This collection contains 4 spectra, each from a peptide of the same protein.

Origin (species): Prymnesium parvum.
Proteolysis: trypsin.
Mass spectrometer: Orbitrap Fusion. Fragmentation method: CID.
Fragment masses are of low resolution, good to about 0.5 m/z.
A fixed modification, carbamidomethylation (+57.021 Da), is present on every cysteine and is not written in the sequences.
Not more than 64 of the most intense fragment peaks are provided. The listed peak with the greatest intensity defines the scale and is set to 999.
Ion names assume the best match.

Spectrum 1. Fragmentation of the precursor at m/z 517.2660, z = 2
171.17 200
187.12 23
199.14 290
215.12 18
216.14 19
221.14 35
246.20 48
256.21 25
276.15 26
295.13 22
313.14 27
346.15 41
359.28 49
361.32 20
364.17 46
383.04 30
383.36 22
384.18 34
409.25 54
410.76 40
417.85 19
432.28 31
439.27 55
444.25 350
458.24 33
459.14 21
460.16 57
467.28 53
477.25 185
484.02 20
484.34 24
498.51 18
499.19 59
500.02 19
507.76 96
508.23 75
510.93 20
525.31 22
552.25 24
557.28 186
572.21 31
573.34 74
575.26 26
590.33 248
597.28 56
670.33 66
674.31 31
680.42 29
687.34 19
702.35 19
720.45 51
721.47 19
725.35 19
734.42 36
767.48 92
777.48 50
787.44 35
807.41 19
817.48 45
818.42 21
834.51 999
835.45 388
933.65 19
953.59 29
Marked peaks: 444.25 is y4; 199.14 is b2-H2O; 590.33 is b5; 557.28 is y5; 477.25 is b4; 508.23 is parent-H2O++; 409.25 is y7++; 364.17 is b3; 817.48 is y7; 346.15 is b3-H2O; 818.42 is y7 13C; 687.34 is b6
Best hit: DTFLLPDGR, 99%

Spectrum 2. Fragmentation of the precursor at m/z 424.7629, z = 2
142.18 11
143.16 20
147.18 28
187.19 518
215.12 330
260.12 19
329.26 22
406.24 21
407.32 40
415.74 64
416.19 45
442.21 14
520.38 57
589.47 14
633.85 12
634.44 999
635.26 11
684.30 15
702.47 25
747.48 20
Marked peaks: 634.44 is y5; 187.19 is a2; 215.12 is b2; 415.74 is parent-H2O++; 520.38 is y4; 407.32 is y3; 147.18 is y1; 702.47 is b6; 329.26 is b3; 589.47 is b5; 635.26 is y5 13C
Best hit: TLNLFLK, 99%

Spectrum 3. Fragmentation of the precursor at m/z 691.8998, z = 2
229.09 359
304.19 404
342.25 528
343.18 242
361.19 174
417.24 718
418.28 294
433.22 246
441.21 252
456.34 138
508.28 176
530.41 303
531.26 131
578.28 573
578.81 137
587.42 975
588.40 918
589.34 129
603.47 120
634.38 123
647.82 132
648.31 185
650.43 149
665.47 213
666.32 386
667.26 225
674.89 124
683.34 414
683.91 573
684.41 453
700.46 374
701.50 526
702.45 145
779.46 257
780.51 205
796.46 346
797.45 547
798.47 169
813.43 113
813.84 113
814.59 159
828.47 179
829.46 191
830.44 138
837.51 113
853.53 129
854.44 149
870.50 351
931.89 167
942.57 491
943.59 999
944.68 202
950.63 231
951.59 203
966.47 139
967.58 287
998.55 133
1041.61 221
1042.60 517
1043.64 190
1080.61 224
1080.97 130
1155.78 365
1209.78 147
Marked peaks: 587.42 is y5; 417.24 is y3; 342.25 is b3; 942.57 is y8; 304.19 is y2; 700.46 is y6; 229.09 is b2; 796.46 is b7; 530.41 is y4; 779.46 is b7-NH3; 441.21 is b4; 1041.61 is y9; 665.47 is b6-H2O; 828.47 is y7; 966.47 is b9; 531.26 is y4 13C; 853.53 is b8
Best hit: VEIVNQLGLLER, 99%

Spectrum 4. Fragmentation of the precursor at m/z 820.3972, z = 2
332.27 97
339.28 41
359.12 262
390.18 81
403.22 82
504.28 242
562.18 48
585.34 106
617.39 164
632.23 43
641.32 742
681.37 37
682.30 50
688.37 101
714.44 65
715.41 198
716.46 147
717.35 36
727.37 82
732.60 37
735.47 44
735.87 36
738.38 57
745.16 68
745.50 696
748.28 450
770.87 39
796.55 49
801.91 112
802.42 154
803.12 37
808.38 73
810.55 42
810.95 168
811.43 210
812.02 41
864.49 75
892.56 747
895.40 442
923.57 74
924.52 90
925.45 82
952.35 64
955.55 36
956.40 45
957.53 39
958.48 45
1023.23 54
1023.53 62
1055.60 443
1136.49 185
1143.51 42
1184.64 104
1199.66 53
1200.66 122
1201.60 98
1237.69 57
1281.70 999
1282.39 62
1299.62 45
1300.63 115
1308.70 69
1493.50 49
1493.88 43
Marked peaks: 1281.70 is y12; 892.56 is y9; 641.32 is y12++; 745.50 is y8; 748.28 is b7; 1055.60 is y10; 895.40 is b8; 359.12 is b4; 504.28 is y5; 811.43 is parent-H2O++; 1136.49 is b11; 617.39 is y6; 585.34 is b6; 1184.64 is y11; 688.37 is y7; 332.27 is y3; 727.37 is y14++ or y8-H2O; 403.22 is y4; 1308.70 is b13; 952.35 is b9; 1023.53 is b10; 1237.69 is b12; 770.87 is y15++
Best hit: VSGDPEYFGALTAGQK, 99%

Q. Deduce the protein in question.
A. MIR domain-containing protein (AB1Y20_000761, A0AB34K5R9).